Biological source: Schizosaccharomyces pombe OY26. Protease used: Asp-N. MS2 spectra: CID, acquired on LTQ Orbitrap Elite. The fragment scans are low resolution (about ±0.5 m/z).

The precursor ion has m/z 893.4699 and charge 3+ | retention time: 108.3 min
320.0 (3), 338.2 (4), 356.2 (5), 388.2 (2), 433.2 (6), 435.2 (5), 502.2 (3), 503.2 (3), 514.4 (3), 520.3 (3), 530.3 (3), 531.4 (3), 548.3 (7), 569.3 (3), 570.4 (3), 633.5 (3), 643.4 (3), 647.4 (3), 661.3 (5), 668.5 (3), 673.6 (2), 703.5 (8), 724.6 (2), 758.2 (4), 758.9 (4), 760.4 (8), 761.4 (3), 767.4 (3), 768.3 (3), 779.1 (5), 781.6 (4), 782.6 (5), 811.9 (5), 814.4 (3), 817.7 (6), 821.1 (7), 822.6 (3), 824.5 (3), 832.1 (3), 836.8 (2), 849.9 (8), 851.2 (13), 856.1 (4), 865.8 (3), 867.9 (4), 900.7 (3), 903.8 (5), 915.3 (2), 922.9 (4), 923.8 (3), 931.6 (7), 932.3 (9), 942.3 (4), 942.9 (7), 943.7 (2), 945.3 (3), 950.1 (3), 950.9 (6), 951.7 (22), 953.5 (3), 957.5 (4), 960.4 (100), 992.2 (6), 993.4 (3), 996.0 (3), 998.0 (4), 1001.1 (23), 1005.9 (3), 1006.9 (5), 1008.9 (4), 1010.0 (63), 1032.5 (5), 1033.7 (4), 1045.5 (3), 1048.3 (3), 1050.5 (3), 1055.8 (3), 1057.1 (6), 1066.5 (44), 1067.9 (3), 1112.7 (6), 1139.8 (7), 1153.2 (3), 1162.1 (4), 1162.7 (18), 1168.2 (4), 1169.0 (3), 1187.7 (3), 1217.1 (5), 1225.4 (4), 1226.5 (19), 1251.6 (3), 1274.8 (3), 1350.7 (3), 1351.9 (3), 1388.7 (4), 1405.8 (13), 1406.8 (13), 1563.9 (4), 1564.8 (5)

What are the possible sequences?
1. DIDGFLVGGASLKPEFHNIVNVHSL	firm

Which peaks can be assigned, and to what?
356.2 y3 | 569.3 y5 | 668.5 y6 | 781.6 y7 | 1405.8 y12 | 703.5 y12²⁺ | 931.6 y17²⁺ | 960.4 y18²⁺ | 1010.0 y19²⁺ | 1066.5 y20²⁺ | 1139.8 y21²⁺ | 1168.2 y22²⁺ | 548.3 b5 | 661.3 b6 | 760.4 b7 | 849.9 b24³⁺ | 530.3 b5-H2O | 761.4 b7+i | 1406.8 y12+i